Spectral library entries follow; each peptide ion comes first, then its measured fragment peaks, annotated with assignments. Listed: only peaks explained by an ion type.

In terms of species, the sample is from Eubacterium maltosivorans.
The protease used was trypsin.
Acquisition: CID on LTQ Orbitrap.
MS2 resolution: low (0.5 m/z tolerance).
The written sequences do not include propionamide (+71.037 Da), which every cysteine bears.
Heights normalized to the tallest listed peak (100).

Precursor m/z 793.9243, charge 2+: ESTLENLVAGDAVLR
(288.2) 17 "y2"
(387.4) 28 "y3"
(630.4) 60 "y6"
(657.2) 22 "b6-NH3"
(701.4) 100 "y7"
(800.5) 10 "y8"
(886.4) 19 "b8"
(939.5) 16 "b9-H2O"
(1014.6) 11 "b10"
(1027.5) 11 "y10"
(1156.7) 20 "y11"
(1299.6) 13 "b13"
(1412.5) 20 "b14"
Chance of being right: 0.99

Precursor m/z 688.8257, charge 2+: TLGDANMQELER
(304.5) 17 "y2"
(546.5) 45 "y4"
(674.6) 96 "y5"
(679.5) 100 "prec-H2O²⁺"
(919.5) 18 "y7"
(990.7) 22 "y8"
(991.9) 11 "y8 13C"
(1162.6) 52 "y10"
Chance of being right: 0.99

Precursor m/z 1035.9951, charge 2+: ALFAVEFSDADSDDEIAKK
(346.1) 14 "y3"
(785.3) 12 "y14²⁺"
(835.2) 33 "y15²⁺"
(944.1) 19 "y17²⁺"
(980.3) 12 "b9"
(1027.1) 28 "prec-H2O²⁺"
(1206.5) 25 "y11"
(1207.6) 24 "y11 13C"
(1293.5) 69 "y12"
(1440.6) 100 "y13"
(1441.7) 33 "y13 13C"
(1569.7) 34 "y14"
Chance of being right: 0.99

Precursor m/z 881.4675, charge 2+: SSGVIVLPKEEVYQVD
(331.0) 9 "b4"
(659.6) 8 "y11²⁺"
(765.2) 59 "b14²⁺"
(815.1) 100 "b15²⁺"
(837.8) 12 "y15²⁺"
(872.2) 41 "prec-H2O²⁺"
(1106.4) 18 "y9"
(1107.3) 8 "y9 13C"
(1122.4) 13 "b11-NH3"
(1219.6) 12 "y10"
(1318.6) 13 "y11"
(1401.4) 15 "b13"
Chance of being right: 0.98

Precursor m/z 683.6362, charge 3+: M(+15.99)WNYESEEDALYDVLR
(387.2) 4 "y3"
(502.3) 18 "y4"
(611.2) 7 "b4"
(636.1) 17 "b10²⁺"
(646.5) 9 "y11-H2O²⁺"
(665.6) 100 "y5"
(666.7) 9 "y5 13C"
(692.6) 27 "b11²⁺"
(740.3) 15 "b5"
(774.3) 33 "b12²⁺"
(778.2) 10 "y6"
(801.4) 6 "y13²⁺"
(831.9) 13 "b13²⁺"
(881.3) 43 "b14²⁺"
(937.6) 46 "b15²⁺"
(956.3) 5 "b7"
(1271.4) 18 "b10"
(1272.3) 10 "b10 13C"
Chance of being right: 0.95